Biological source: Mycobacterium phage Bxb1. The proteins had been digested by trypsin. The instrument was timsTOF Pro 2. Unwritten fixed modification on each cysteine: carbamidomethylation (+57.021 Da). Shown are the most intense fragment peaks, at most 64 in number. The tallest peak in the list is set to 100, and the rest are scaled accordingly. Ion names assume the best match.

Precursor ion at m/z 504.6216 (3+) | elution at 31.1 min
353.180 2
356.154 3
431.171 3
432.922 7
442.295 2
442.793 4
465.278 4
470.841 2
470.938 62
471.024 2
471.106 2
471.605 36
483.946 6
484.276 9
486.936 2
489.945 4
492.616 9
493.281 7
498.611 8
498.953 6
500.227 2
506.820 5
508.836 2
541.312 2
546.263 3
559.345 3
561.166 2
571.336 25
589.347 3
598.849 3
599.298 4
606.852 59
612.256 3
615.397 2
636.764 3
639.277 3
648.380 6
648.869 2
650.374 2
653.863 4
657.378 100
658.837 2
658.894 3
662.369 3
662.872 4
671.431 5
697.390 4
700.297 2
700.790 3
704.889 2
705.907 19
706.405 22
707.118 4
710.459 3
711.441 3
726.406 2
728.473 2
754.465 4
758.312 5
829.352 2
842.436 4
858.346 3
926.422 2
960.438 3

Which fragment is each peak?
{"671.431": "y5", "442.295": "y7²⁺", "506.820": "y8²⁺", "571.336": "y9²⁺", "606.852": "y10²⁺", "657.378": "y11²⁺", "705.907": "y12²⁺", "470.938": "y12³⁺", "500.227": "b5", "541.312": "y4-NH3", "648.380": "y11-H2O²⁺", "648.869": "y11-NH3²⁺", "697.390": "y12-NH3²⁺", "353.180": "b4-H2O", "498.611": "precursor-H2O³⁺", "498.953": "precursor-NH3³⁺", "706.405": "y12²⁺+i"}

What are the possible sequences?
TPTAEEIVLINRR
ID confidence: 0.99
Also possible: none in contention